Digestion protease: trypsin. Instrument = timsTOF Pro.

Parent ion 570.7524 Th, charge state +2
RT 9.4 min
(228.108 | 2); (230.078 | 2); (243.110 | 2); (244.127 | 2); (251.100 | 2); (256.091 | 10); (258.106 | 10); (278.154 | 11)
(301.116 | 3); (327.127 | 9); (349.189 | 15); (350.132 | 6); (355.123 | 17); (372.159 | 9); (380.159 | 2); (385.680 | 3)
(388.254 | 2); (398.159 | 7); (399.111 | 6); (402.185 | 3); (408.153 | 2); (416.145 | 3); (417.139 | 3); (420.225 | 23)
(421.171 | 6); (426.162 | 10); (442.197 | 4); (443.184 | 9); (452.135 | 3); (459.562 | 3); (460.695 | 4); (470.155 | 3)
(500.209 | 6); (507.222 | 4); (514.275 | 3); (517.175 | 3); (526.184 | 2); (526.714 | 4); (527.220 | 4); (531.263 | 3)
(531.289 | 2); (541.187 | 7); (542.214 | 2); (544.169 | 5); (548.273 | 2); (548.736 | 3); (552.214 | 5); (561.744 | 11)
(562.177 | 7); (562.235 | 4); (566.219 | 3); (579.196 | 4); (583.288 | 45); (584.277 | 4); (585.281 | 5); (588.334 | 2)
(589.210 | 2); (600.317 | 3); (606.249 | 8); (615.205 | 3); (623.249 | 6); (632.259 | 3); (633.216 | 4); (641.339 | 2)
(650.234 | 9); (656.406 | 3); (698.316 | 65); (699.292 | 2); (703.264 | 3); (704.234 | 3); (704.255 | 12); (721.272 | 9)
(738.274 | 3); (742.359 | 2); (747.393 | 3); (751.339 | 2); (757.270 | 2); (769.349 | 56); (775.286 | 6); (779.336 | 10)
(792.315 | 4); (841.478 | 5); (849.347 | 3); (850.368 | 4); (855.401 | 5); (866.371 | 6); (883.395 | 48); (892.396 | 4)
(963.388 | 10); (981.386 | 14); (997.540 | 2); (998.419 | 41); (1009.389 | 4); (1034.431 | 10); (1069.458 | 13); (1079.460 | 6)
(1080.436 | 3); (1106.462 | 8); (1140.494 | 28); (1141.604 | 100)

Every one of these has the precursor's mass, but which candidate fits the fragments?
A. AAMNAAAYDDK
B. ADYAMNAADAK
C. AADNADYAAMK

C, namely AADNADYAAMK. Matched ions (b and y): 2 for A, 4 for B and 14 for C.

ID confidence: 0.99
Fragment ions: [(278.154, "y2"), (349.189, "y3"), (420.225, "y4"), (583.288, "y5"), (698.316, "y6"), (769.349, "y7"), (883.395, "y8"), (442.197, "y8++"), (998.419, "y9"), (1069.458, "y10"), (258.106, "b3"), (443.184, "b5"), (721.272, "b7"), (792.315, "b8"), (751.339, "y7-H2O"), (866.371, "y8-NH3"), (981.386, "y9-NH3"), (526.714, "y10-NH3++"), (355.123, "b4-NH3"), (426.162, "b5-NH3"), (541.187, "b6-NH3"), (703.264, "b7-H2O"), (704.255, "b7-NH3"), (775.286, "b8-NH3"), (561.744, "precursor-H2O++"), (562.235, "precursor-NH3++"), (1140.494, "precursor"), (230.078, "internal DN"), (350.132, "internal ADY"), (421.171, "internal ADYA"), (527.220, "y10-NH3++ iso1")]